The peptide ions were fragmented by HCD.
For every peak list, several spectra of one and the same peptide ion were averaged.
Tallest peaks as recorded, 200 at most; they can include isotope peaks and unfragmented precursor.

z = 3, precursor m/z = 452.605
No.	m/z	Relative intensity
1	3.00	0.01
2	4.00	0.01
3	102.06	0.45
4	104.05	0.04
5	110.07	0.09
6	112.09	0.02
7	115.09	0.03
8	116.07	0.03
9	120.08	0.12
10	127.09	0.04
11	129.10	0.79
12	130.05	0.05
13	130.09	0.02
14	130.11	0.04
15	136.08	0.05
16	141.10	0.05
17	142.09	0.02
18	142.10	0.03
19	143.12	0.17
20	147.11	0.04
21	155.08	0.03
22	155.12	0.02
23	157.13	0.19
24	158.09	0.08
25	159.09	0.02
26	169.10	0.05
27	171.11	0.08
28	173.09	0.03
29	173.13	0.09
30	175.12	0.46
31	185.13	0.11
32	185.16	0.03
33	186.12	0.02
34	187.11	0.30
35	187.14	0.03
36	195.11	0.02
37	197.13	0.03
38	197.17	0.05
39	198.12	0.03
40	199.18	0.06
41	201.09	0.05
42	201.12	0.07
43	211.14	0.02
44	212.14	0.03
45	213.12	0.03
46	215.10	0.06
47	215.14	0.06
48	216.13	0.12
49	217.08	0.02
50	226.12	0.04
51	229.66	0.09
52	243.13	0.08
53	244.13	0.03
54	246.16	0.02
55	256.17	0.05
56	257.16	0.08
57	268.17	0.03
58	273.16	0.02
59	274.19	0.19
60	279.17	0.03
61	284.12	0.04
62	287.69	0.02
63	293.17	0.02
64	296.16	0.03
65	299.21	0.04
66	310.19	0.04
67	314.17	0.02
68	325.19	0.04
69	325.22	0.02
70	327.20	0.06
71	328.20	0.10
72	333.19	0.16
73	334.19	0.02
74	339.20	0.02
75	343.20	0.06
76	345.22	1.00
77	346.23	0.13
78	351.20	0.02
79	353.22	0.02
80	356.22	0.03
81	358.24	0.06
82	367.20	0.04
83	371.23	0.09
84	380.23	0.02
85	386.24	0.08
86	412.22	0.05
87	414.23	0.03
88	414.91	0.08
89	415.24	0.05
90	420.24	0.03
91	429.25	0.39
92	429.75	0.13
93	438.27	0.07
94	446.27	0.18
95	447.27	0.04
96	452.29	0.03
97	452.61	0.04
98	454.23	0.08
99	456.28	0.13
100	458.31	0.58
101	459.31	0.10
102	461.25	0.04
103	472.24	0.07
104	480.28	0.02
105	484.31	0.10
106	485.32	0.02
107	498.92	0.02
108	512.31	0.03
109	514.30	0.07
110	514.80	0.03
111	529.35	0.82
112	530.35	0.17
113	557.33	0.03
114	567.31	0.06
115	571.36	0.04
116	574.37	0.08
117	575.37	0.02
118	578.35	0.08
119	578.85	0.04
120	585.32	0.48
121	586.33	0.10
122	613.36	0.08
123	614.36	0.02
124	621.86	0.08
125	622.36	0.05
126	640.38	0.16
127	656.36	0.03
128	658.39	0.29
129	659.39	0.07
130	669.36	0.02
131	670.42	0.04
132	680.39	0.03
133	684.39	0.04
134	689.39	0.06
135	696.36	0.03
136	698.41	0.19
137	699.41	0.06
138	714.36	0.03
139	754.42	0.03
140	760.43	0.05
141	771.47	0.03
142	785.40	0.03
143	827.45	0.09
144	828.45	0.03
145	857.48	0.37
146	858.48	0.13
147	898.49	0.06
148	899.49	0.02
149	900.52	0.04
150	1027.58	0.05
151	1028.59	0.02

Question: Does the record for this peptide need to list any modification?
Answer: No, none.

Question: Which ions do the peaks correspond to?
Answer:
- 175.12: y_1 +R
- 246.16: y_2 +A
- 333.19: y_3 +S
- 446.27: y_4 +I
- 574.37: y_5 +K
- 287.69: y_5²⁺
- 689.39: y_6 +D
- 760.43: y_7 +A
- 857.48: y_8 +P
- 429.25: y_8²⁺
- 1027.58: y_10 +GI
- 514.30: y_10²⁺
- 578.35: y_11²⁺ +K
- 621.86: y_12²⁺ +S
- 414.91: y_12³⁺
- 201.12: b_2 +IS
- 386.24: b_4 +KG
- 158.09: y_1-NH3
- 279.17: y_5-NH3²⁺
- 420.24: y_8-H2O²⁺
- 173.13: a_2
- 358.24: a_4
- 452.61: parent³⁺
- 268.17: internal GIP
- 273.16: internal SKG
- 284.12: internal PAD
- 299.21: internal KGI
- 339.20: internal GIPA
- 412.22: internal PADK
- 112.09: imm. R-NH3
- 159.09: y_1-NH3 iso1
- 334.19: y_3 iso1
- 415.24: y_12³⁺ iso1
- 429.75: y_8²⁺ iso1
- 447.27: y_4 iso1
- 514.80: y_10²⁺ iso1
- 575.37: y_5 iso1
- 578.85: y_11²⁺ iso1
- 622.36: y_12²⁺ iso1
- 858.48: y_8 iso1
- 1028.59: y_10 iso1

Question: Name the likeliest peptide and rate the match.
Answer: ISKGIPADKISAR (99%)
Probably mixed in: DVKIEIEAIAVR [z=3] - b_2 215.10, y_2 274.19, b_3 343.20, y_3 345.22, b_4 456.28, y_4 458.31, y_5 529.35, b_5 585.32, y_6 658.39, b_6 698.41, y_7 771.47, b_7 827.45, b_8 898.49, y_8 900.52